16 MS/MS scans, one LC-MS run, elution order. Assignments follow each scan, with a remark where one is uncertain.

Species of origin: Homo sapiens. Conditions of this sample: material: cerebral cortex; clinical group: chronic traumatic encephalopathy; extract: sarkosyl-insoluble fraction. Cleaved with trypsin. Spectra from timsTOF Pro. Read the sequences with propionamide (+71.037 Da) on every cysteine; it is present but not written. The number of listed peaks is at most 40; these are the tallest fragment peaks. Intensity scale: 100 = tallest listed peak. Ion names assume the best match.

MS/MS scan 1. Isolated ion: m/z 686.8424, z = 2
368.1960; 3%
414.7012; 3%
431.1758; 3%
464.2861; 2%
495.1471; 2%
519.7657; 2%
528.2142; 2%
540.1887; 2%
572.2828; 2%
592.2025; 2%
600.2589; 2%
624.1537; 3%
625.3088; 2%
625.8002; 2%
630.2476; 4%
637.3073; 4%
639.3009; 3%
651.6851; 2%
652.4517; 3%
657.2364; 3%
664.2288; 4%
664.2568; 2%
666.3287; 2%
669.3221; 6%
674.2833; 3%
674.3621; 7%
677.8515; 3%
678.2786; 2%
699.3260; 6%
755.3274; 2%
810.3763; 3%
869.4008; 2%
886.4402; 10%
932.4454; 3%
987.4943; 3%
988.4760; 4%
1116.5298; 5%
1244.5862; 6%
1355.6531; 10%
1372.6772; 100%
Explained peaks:
| m/z | ion |
|---|---|
| 674.3621 | y6+ |
| 886.4402 | y8+ +PD |
| 987.4943 | y9+ +T |
| 1116.5298 | y10+ +E |
| 1244.5862 | y11+ +Q |
| 699.3260 | b6+ |
| 869.4008 | y8-NH3+ |
| 368.1960 | b3-H2O+ |
| 810.3763 | b7-NH3+ |
| 677.8515 | precursor-H2O++ |
| 1372.6772 | precursor+ |
Best hit: KQETPDQVGSQR
How sure: probable, 90%
Alternative assignments: none
Matched intensity: 63%
Backbone bonds with an ion: 5 of 11

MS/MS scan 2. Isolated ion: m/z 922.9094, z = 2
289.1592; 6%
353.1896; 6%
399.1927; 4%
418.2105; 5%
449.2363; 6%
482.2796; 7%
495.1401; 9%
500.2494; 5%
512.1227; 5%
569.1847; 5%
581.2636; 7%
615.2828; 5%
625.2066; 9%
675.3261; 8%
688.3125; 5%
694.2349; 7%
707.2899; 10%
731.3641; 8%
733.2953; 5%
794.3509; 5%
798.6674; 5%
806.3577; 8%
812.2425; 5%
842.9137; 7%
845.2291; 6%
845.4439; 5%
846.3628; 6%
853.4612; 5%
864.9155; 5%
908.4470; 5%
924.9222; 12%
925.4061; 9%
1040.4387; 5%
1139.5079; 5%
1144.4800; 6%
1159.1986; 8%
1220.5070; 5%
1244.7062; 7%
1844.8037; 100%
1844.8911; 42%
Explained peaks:
| m/z | ion |
|---|---|
| 289.1592 | y2+ +NR |
| 581.2636 | y4+ +YE |
| 925.4061 | y7+ +AVC |
| 1040.4387 | y8+ +D |
| 1139.5079 | y9+ +V |
Best hit: HQYNYVDAVCYENR
How sure: probable, 90%
Alternative assignments: none
Matched intensity: 9%
Backbone bonds with an ion: 5 of 13

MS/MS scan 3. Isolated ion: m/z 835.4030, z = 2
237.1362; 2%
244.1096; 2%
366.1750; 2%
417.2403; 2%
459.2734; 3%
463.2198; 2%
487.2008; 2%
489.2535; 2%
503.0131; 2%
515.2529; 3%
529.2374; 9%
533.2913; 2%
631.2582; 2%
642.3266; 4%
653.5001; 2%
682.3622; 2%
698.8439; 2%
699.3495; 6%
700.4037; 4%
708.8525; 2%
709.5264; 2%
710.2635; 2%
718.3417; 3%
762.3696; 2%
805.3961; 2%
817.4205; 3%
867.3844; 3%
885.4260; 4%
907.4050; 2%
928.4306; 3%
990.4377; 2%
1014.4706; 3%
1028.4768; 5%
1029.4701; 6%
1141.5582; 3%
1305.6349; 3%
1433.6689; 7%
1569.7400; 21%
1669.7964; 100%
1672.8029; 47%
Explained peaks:
| m/z | ion |
|---|---|
| 1028.4768 | y8+ |
| 1141.5582 | y9+ +L |
| 1433.6689 | y11+ +EY |
| 237.1362 | b2+ +VH |
| 366.1750 | b3+ +E |
| 529.2374 | b4+ +Y |
| 642.3266 | b5+ +L |
| 699.3495 | b6+ +G |
| 885.4260 | b7+ +W |
| 1669.7964 | precursor+ |
Best hit: VHEYLGWHADCIR
How sure: confident, 98%
Alternative assignments: none
Matched intensity: 50%
Backbone bonds with an ion: 6 of 12

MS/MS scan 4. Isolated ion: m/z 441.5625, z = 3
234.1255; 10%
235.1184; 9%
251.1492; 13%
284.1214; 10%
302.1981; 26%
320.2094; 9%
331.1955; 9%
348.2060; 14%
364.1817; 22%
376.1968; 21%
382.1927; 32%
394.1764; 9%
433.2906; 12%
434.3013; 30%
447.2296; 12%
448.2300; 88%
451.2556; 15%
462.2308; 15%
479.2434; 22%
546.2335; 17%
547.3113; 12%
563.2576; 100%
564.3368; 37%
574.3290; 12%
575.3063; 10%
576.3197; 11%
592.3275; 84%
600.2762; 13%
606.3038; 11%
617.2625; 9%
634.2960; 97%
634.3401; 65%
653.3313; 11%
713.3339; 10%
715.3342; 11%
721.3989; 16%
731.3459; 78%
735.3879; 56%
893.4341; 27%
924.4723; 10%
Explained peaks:
| m/z | ion |
|---|---|
| 448.2300 | y3+ +SWR |
| 563.2576 | y4+ +D |
| 634.2960 | y5+ +A |
| 731.3459 | y6+ +P |
| 382.1927 | b3+ +MIH |
| 479.2434 | b4+ +P |
| 592.3275 | b5+ +I |
| 546.2335 | y4-NH3+ |
| 617.2625 | y5-NH3+ |
| 713.3339 | y6-H2O+ |
| 364.1817 | b3-H2O+ |
| 564.3368 | a5+ |
| 235.1184 | HP internal |
| 251.1492 | IH internal |
| 284.1214 | PAD internal |
| 348.2060 | IHP internal |
Best hit: MIHPIPADSWR
How sure: confident, 99%
Alternative assignments: none
Matched intensity: 60%
Backbone bonds with an ion: 6 of 10

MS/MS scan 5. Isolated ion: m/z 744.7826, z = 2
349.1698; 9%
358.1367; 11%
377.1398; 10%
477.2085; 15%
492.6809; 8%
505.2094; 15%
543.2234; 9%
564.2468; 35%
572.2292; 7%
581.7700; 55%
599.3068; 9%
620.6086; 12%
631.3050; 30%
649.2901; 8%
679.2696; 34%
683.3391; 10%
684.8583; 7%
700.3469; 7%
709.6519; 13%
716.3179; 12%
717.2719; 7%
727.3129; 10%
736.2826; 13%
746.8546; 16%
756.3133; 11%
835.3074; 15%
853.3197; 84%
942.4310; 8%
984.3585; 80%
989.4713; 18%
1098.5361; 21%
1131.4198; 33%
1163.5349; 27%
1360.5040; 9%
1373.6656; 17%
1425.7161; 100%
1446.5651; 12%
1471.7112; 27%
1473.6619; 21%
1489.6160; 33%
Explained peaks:
| m/z | ion |
|---|---|
| 564.2468 | y4+ |
| 679.2696 | y5+ +D |
| 853.3197 | y6+ +C |
| 984.3585 | y7+ +M |
| 492.6809 | y7++ |
| 1131.4198 | y8+ +F |
| 1360.5040 | y10+ +ND |
| 358.1367 | b4+ |
| 505.2094 | b5+ +F |
| 835.3074 | y6-H2O+ |
| 477.2085 | a5+ |
| 736.2826 | precursor-NH3++ |
Best hit: GANDFMCDEMER
How sure: confident, 99%
Alternative assignments: none
Matched intensity: 40%
Backbone bonds with an ion: 6 of 11

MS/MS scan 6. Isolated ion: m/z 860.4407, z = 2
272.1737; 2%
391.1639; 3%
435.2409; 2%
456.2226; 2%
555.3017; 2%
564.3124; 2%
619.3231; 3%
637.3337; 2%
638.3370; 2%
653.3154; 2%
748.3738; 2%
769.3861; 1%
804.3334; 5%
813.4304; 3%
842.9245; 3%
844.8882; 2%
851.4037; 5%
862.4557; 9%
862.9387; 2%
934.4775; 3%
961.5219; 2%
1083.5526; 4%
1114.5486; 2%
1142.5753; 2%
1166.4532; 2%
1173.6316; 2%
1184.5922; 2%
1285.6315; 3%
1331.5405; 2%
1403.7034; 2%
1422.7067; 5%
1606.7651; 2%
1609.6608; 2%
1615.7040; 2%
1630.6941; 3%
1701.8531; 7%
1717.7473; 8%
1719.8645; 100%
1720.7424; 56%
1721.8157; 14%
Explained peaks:
| m/z | ion |
|---|---|
| 1083.5526 | y10+ |
| 1184.5922 | y11+ +T |
| 1285.6315 | y12+ +T |
| 1422.7067 | y13+ +H |
| 435.2409 | b4+ |
| 637.3337 | b6+ +TT |
| 619.3231 | b6-H2O+ |
Best hit: (+42.01)-AALHTTPDSPAAQLER
How sure: probable, 90%
Alternative assignments: none
Matched intensity: 7%
Backbone bonds with an ion: 4 of 15

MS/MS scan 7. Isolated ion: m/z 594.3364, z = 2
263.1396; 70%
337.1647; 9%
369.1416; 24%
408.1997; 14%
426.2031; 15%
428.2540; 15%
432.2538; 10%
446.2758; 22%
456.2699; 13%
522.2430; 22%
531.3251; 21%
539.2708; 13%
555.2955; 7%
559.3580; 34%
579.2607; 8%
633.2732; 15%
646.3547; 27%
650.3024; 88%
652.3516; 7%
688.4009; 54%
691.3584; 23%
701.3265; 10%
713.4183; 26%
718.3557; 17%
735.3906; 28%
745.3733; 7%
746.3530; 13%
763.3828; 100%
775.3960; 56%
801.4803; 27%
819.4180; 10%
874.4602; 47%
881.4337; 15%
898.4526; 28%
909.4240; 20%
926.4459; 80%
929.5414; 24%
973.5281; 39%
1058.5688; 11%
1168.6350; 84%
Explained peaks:
| m/z | ion |
|---|---|
| 432.2538 | y4+ |
| 531.3251 | y5+ +V |
| 646.3547 | y6+ +D |
| 775.3960 | y7+ +E |
| 874.4602 | y8+ +V |
| 973.5281 | y9+ +V |
Best hit: LTVVEDVTVGR
How sure: confident, 99%
Alternative assignments: none
Matched intensity: 17%
Backbone bonds with an ion: 6 of 10

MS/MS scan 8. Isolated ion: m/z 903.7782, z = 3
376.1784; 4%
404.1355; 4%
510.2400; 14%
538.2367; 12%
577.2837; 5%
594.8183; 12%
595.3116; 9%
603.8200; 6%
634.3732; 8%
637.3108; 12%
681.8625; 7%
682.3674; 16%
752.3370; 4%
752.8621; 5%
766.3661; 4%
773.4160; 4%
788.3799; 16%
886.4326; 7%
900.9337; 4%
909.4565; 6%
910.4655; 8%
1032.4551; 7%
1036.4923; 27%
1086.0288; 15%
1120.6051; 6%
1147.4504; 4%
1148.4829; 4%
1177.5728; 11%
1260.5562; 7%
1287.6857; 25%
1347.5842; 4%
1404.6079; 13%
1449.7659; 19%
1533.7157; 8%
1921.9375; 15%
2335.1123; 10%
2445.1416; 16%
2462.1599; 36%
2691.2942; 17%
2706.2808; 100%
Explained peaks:
| m/z | ion |
|---|---|
| 577.2837 | y5+ |
| 788.3799 | y8+ +PGG |
| 1032.4551 | y10+ +DE |
| 1260.5562 | y12+ +LD |
| 1347.5842 | y13+ +S |
| 1404.6079 | y14+ +G |
| 752.3370 | y15++ +V |
| 900.9337 | y18++ +PLS |
| 634.3732 | b6+ |
| 909.4565 | b9+ +GM(+15.99)A |
| 603.8200 | b12++ +PLS |
| 681.8625 | b14++ +VG |
| 1449.7659 | b15+ +S |
| 1921.9375 | b19+ |
| 2462.1599 | b25+ |
| 594.8183 | b12-H2O++ |
| 595.3116 | b12-NH3++ |
| 1287.6857 | b13-H2O+ |
| 773.4160 | b16-NH3++ |
| 2445.1416 | b25-NH3+ |
Best hit: LGQHVVGM(+15.99)APLSVGSLDDEPGGEAETK
How sure: probable, 90%
Alternative assignments: none
Matched intensity: 44%
Backbone bonds with an ion: 10 of 26

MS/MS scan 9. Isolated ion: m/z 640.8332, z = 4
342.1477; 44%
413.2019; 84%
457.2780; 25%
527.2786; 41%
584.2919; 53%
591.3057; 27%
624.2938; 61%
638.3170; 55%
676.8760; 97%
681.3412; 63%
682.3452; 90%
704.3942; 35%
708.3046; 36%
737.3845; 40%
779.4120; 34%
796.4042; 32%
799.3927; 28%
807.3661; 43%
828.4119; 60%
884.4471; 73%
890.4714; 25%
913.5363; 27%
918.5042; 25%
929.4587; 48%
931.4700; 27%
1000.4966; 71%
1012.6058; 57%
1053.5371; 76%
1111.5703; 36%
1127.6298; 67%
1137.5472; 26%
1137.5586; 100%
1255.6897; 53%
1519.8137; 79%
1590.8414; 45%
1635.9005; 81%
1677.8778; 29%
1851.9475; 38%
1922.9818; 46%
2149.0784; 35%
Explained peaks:
| m/z | ion |
|---|---|
| 527.2786 | y4+ |
| 584.2919 | y5+ +G |
| 681.3412 | y6+ +P |
| 828.4119 | y7+ +F |
| 929.4587 | y8+ +T |
| 1000.4966 | y9+ +A |
| 1137.5586 | y10+ +H |
| 1519.8137 | y14+ |
| 1590.8414 | y15+ +A |
| 1677.8778 | y16+ +S |
| 1851.9475 | y18+ +SS |
| 1922.9818 | y19+ +A |
| 413.2019 | b4+ |
| 638.3170 | b6+ +PQ |
| 931.4700 | b19-H2O++ |
Best hit: SPLDPQASSSAGLVLHATFPGHSQR
How sure: confident, 99%
Alternative assignments: none
Matched intensity: 42%
Backbone bonds with an ion: 13 of 24

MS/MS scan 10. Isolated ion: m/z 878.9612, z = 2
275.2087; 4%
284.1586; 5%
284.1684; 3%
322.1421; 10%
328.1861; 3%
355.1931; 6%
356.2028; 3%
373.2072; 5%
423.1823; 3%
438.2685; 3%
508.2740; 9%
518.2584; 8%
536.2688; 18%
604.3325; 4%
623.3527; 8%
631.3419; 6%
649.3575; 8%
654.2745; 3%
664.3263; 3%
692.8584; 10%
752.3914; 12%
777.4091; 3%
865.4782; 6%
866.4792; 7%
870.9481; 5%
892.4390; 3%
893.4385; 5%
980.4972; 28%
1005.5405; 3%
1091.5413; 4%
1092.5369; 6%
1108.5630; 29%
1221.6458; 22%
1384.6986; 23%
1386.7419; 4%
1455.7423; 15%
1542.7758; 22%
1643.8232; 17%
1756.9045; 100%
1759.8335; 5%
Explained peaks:
| m/z | ion |
|---|---|
| 275.2087 | y2+ +KK |
| 438.2685 | y3+ +Y |
| 623.3527 | y5+ +NA |
| 752.3914 | y6+ +E |
| 865.4782 | y7+ +I |
| 980.4972 | y8+ +D |
| 1108.5630 | y9+ +Q |
| 1221.6458 | y10+ +L |
| 1384.6986 | y11+ +Y |
| 692.8584 | y11++ |
| 1455.7423 | y12+ +A |
| 1542.7758 | y13+ +S |
| 1643.8232 | y14+ +T |
| 373.2072 | b4+ |
| 536.2688 | b5+ +Y |
| 649.3575 | b6+ +L |
| 777.4091 | b7+ +Q |
| 892.4390 | b8+ +D |
| 1091.5413 | y9-NH3+ |
| 284.1586 | b3-H2O+ |
| 355.1931 | b4-H2O+ |
| 518.2584 | b5-H2O+ |
| 631.3419 | b6-H2O+ |
| 508.2740 | a5+ |
| 1756.9045 | precursor+ |
Best hit: ITSAYLQDIENAYKK
How sure: confident, 99%
Alternative assignments: none
Matched intensity: 85%
Backbone bonds with an ion: 12 of 14

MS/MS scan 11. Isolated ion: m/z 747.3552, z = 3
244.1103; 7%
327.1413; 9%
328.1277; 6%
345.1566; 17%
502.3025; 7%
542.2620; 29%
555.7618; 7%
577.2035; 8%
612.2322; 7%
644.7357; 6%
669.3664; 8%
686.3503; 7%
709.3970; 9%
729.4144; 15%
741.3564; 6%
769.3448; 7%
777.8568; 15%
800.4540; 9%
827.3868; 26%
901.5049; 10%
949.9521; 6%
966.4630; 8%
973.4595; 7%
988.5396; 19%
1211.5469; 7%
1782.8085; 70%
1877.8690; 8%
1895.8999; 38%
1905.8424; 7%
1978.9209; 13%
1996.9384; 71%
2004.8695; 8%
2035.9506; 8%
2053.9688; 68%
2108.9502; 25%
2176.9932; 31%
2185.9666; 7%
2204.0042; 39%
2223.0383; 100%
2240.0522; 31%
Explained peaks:
| m/z | ion |
|---|---|
| 669.3664 | y5+ |
| 777.8568 | y12++ |
| 827.3868 | y13++ +V |
| 1782.8085 | y14+ +E |
| 1895.8999 | y15+ +I |
| 1996.9384 | y16+ +T |
| 2053.9688 | y17+ +G |
| 244.1103 | b2+ +WG |
| 345.1566 | b3+ +T |
| 686.3503 | b6+ +IEV |
| 769.3448 | y12-NH3++ |
| 1877.8690 | y15-H2O+ |
| 1978.9209 | y16-H2O+ |
| 2035.9506 | y17-H2O+ |
| 327.1413 | b3-H2O+ |
| 741.3564 | precursor-H2O+++ |
| 2240.0522 | precursor+ |
Best hit: WGTIEVENTTHCEFAYLR
How sure: probable, 90%
Alternative assignments: none
Matched intensity: 52%
Backbone bonds with an ion: 7 of 17

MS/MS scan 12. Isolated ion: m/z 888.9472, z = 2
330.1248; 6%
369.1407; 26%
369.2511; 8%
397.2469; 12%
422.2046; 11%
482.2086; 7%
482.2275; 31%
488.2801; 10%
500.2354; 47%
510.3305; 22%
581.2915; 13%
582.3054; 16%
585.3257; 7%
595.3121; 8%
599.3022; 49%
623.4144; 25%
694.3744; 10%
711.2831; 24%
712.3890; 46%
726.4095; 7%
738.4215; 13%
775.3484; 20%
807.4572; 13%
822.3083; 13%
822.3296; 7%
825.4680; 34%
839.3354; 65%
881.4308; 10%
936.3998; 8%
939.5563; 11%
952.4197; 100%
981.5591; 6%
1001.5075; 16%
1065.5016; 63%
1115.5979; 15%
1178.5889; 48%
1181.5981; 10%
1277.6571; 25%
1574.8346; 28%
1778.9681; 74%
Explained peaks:
| m/z | ion |
|---|---|
| 422.2046 | y3+ +M(+15.99)QK |
| 711.2831 | y5+ +CD |
| 839.3354 | y6+ +Q |
| 952.4197 | y7+ +L |
| 1065.5016 | y8+ +L |
| 1178.5889 | y9+ +L |
| 1277.6571 | y10+ +V |
| 1574.8346 | y13+ +PSI |
| 500.2354 | b5+ |
| 599.3022 | b6+ +V |
| 712.3890 | b7+ +L |
| 825.4680 | b8+ +L |
| 822.3083 | y6-NH3+ |
| 1001.5075 | y8-CH4SO+ |
| 369.1407 | b4-H2O+ |
| 482.2275 | b5-H2O+ |
| 581.2915 | b6-H2O+ |
| 694.3744 | b7-H2O+ |
| 807.4572 | b8-H2O+ |
| 397.2469 | PSIV internal |
| 510.3305 | PSIVL internal |
| 623.4144 | PSIVLL internal |
Best hit: SDPSIVLLLQCDM(+15.99)QK
How sure: confident, 99%
Alternative assignments: none
Matched intensity: 75%
Backbone bonds with an ion: 8 of 14

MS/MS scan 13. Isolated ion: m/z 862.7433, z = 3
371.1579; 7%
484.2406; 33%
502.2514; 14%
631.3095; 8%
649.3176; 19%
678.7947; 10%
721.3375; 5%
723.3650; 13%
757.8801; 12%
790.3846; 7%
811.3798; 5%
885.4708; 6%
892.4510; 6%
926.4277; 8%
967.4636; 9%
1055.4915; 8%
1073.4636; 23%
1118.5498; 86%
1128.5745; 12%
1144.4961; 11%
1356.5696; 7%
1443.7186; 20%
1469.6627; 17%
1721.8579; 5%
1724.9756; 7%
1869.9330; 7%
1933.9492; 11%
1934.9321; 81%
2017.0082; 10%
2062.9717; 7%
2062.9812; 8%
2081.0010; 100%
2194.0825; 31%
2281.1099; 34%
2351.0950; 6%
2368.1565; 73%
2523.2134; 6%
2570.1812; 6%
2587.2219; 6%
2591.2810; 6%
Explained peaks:
| m/z | ion |
|---|---|
| 892.4510 | y8+ |
| 1118.5498 | y10+ +PE |
| 1443.7186 | y13+ +PDL |
| 757.8801 | y14++ +A |
| 502.2514 | y9-H2O++ |
Best hit: DFYKNGTVM(+15.99)APDLPEM(+15.99)LDLAGTR
How sure: possible, 60%
Alternative assignments: other (possible, 40%)

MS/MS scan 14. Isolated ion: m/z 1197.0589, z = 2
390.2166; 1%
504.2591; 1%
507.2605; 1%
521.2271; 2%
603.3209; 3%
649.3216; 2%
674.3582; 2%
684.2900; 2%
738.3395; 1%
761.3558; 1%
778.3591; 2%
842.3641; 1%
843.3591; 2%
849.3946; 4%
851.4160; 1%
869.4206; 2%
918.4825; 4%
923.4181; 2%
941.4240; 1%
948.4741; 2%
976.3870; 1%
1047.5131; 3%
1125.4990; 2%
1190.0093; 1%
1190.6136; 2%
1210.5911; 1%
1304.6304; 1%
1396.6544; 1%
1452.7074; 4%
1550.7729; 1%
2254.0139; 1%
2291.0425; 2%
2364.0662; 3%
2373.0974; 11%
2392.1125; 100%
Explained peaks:
| m/z | ion |
|---|---|
| 390.2166 | y3+ +TNR |
| 504.2591 | y4+ +N |
| 603.3209 | y5+ +V |
| 674.3582 | y6+ +A |
| 918.4825 | y8+ +PF |
| 1047.5131 | y9+ +E |
| 1210.5911 | y10+ +Y |
| 1396.6544 | y12+ +EG |
| 869.4206 | b7+ |
| 507.2605 | b4-H2O+ |
| 738.3395 | b6-H2O+ |
| 851.4160 | b7-H2O+ |
Best hit: YFTICGLQEGYEPFAVNTNR
How sure: probable, 90%
Alternative assignments: none
Matched intensity: 13%
Backbone bonds with an ion: 9 of 19
Another precursor seems to contribute: IYEDYGTVFDQLVAEQSGTEK (2+, m/z 1196.56): b4+ 521.2271, y6+ 649.3216, b5+ 684.2900, y7+ 778.3591, b7+ 842.3641, y8+ 849.3946, b8+ 941.4240, y12+ 1304.6304, y14+ 1550.7729

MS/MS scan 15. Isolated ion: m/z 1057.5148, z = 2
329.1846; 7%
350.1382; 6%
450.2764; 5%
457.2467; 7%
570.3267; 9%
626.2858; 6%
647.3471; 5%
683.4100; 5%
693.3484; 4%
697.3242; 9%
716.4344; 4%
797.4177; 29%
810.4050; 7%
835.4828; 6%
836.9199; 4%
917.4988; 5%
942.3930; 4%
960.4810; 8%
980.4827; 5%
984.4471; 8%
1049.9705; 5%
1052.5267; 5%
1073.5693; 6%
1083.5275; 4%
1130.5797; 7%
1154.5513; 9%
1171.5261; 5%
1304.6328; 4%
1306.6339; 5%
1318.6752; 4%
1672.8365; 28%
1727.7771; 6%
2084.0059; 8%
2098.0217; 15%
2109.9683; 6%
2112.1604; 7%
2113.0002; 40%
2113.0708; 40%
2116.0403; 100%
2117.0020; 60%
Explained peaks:
| m/z | ion |
|---|---|
| 797.4177 | y7+ |
| 960.4810 | y8+ +Y |
| 1130.5797 | y10+ +VA |
| 1304.6328 | y11+ +C |
| 350.1382 | b3+ +FSD |
| 626.2858 | b5+ +IY |
| 697.3242 | b6+ +A |
| 810.4050 | b7+ +L |
| 984.4471 | b8+ +C |
| 1083.5275 | b9+ +V |
| 1154.5513 | b10+ +A |
| 457.2467 | y4-NH3+ |
Best hit: FSDIYALCVAYPEPLGER
How sure: probable, 90%
Alternative assignments: none
Matched intensity: 21%
Backbone bonds with an ion: 8 of 17

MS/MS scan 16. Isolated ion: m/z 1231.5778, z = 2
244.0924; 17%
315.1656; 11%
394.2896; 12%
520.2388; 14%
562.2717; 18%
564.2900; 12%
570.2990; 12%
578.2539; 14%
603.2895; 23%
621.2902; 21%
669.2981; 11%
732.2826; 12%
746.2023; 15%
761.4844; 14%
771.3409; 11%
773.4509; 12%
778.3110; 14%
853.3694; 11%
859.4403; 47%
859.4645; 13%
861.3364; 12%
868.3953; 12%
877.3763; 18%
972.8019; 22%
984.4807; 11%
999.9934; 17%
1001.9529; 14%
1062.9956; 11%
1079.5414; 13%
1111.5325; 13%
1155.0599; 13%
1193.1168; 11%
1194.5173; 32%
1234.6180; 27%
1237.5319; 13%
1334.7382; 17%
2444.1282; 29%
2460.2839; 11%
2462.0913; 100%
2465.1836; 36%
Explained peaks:
| m/z | ion |
|---|---|
| 868.3953 | y7+ |
| 520.2388 | b5+ |
| 621.2902 | b6+ +T |
Best hit: DSFIGTPYWMAPEVVMCETSK
How sure: possible, 60%
Alternative assignments: other (possible, 40%)